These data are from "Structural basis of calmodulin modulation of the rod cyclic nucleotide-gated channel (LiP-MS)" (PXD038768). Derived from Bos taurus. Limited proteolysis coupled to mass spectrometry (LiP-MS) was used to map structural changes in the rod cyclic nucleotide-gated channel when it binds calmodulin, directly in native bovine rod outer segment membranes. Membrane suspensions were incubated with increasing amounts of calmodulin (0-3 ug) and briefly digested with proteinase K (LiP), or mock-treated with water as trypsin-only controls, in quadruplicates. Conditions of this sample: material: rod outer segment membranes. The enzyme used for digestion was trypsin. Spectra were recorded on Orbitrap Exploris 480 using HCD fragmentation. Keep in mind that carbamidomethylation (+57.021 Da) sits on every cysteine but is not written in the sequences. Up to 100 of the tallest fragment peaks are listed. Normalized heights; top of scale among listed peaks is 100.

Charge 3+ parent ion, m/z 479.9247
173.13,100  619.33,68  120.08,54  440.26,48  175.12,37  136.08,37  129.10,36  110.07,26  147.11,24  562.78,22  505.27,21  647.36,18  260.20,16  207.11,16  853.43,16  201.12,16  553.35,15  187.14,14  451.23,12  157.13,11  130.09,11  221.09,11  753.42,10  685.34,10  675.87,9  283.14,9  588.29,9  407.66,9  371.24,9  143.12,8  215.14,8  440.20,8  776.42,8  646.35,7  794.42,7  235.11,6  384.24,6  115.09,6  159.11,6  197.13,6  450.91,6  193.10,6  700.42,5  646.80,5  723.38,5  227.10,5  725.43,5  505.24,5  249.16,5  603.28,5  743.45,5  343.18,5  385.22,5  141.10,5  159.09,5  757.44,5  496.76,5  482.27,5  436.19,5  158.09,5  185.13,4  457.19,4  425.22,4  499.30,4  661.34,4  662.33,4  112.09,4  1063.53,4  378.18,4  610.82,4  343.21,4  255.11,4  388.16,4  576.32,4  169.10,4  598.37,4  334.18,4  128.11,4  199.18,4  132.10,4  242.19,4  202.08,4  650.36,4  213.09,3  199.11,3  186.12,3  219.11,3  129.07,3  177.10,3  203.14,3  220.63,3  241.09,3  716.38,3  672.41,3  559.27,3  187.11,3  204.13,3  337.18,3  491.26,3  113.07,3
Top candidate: SLIDRPAPHFER - 99%
Mods: none
Monoisotopic mass: 1436.7524 Da
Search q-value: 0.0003
From protein: Protein 4.1 (EPB41L2, A0A3Q1LWK1)
Position in protein: 518-529
Taxon: Bos taurus
Precursor neutral mass: 1436.752 Da
Peak annotations: 173.13: a2, 619.33: y10^2, 120.08: immonium F, 175.12: y1, 110.07: immonium H, 562.78: y9^2, 505.27: y8^2, 853.43: y7, 201.12: b2, 451.23: y3, 753.42: b7, 685.34: y5, 675.87: y11^2, 588.29: y4, 450.91: y11^3, 725.43: a7, 343.18: y5^2, 385.22: int IDR, 141.10: int PA-28, 496.76: y8-17^2, 482.27: int IDRP, 158.09: y1-17, 112.09: immonium R-17, 610.82: y10-17^2, 169.10: int PA